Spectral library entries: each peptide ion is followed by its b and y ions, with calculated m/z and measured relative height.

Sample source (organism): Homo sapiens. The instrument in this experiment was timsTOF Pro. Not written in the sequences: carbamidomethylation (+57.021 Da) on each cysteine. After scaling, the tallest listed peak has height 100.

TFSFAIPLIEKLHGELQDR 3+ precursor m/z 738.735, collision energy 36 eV
418.204 64 y3
554.261 59 b5
612.820 63 y10(2+)
669.362 63 y11(2+)
717.353 74 y6
774.431 89 y13(2+)
830.973 87 y14(2+)
854.411 55 y7
866.491 51 y15(2+)
940.025 100 y16(2+)
967.496 33 y8
983.541 60 y17(2+)
1095.591 95 y9
1224.633 25 y10
1337.717 9 y11

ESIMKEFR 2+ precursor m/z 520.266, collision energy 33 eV
322.187 46 y2
330.166 24 b3
451.230 49 y3
579.325 100 y4
589.301 18 b5
710.365 80 y5
718.344 6 b6
823.449 28 y6
910.482 18 y7

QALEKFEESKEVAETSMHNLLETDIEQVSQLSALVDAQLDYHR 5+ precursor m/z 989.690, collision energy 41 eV
475.241 42 y3
595.806 26 b10(2+)
650.836 78 y11(2+)
660.328 72 b11(2+)
703.352 78 y5
750.894 90 y13(2+)
831.411 30 y6
858.439 66 y15(2+)
860.425 94 b15(2+)
902.448 54 y7
907.973 100 y16(2+)
972.003 66 y17(2+)
1017.475 22 y8
1036.524 42 y18(2+)
1093.066 47 y19(2+)
1116.543 33 y9
1201.103 50 y21(2+)
1229.627 37 y10
1265.625 90 y22(2+)
1380.655 67 b24(2+)
1387.696 42 y12
1628.839 10 y14

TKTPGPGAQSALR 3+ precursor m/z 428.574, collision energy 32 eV
230.150 43 b2
288.203 46 y2
331.198 40 b3
359.240 20 y3
400.225 30 y8(2+)
446.272 100 y4
485.272 38 b5
574.331 62 y5
645.368 15 y6
702.389 63 y7
710.383 59 b8
799.442 27 y8
856.464 25 y9
953.516 50 y10

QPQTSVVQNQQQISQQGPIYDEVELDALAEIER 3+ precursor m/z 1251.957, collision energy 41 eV
417.246 97 y3
546.288 93 y4
617.325 95 y5
641.325 37 b6
730.409 20 y6
740.394 26 b7
801.446 64 y7
916.473 40 y8
966.483 100 y17(2+)
982.495 47 b9
1094.542 59 y19(2+)
1238.612 87 b11
1322.659 81 y23(2+)
1443.709 73 y25(2+)

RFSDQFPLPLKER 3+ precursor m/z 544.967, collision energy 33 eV
304.177 40 b2
321.700 60 y5(2+)
391.185 66 b6(2+)
391.209 29 b3
506.236 100 b4
545.341 20 y4
634.294 59 b5
642.393 70 y5
755.477 21 y6
781.363 54 b6
852.530 32 y7
878.416 31 b7
991.500 28 b8

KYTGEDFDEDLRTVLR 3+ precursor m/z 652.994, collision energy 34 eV
292.166 14 b2
393.213 100 b3
488.319 50 y4
501.291 92 y8(2+)
632.338 65 y10(2+)
689.852 97 y11(2+)
694.304 6 b6
757.504 15 y6
782.884 69 y13(2+)
833.408 63 y14(2+)
914.939 33 y15(2+)
1570.702 6 b13